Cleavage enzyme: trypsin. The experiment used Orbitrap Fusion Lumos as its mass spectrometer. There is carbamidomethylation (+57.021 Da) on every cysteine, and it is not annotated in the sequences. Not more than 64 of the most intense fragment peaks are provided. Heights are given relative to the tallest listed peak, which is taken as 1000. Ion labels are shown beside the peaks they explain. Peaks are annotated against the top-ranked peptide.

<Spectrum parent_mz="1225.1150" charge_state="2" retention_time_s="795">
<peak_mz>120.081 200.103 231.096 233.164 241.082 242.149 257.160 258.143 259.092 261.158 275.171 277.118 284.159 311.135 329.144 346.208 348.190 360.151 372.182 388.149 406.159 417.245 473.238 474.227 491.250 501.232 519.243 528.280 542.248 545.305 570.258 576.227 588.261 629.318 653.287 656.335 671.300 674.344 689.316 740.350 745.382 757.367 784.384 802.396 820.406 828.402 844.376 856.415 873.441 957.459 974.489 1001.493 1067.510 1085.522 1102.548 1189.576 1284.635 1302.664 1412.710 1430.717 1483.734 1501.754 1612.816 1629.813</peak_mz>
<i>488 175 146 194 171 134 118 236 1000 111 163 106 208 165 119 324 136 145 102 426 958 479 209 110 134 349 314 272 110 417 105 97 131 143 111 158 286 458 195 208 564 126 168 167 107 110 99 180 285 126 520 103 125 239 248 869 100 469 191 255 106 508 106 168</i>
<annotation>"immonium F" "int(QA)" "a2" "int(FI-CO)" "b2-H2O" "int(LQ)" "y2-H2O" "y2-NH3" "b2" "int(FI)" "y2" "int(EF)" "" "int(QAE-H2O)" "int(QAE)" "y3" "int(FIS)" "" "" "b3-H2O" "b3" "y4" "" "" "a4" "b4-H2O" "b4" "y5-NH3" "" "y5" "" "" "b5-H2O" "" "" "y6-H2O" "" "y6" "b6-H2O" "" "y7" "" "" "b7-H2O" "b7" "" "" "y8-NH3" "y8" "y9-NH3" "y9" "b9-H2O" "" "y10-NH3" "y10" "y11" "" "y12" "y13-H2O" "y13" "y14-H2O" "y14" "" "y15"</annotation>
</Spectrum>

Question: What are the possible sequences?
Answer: EEFISTLQAQLSQTQAEQAAQK [0.99]

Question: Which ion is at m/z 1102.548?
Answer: You are looking at y10 at m/z 1102.548, which corresponds to the last 10 residues (QTQAEQAAQK), charge 1+.

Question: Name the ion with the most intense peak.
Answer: m/z 259.092 is b2: the first 2 residues (EE), charge 1+.

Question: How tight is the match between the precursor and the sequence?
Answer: Taking 1225.1139 as the calculated m/z, the error equals +0.9 ppm.

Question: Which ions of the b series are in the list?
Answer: b2, b3, b4 and b7.